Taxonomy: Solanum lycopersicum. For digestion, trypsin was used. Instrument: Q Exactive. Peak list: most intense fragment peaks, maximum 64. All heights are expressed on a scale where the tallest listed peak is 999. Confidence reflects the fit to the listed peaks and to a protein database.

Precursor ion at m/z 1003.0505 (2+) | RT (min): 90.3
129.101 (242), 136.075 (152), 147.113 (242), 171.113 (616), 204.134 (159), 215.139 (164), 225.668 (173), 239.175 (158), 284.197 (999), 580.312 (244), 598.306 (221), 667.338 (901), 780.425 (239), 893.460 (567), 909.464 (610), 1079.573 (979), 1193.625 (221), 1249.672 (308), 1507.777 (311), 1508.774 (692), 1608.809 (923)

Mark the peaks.
147.113 -> y1, 204.134 -> y2, 580.312 -> y5, 667.338 -> y6, 780.425 -> y7, 909.464 -> y8, 1079.573 -> y10, 1249.672 -> y12, 1507.777 -> y16, 1608.809 -> y17, 171.113 -> b2, 284.197 -> b3, 129.101 -> y1-H2O, 215.139 -> LT internal

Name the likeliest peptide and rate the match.
VALLTGGGSGIGLEISTQFGK - almost certain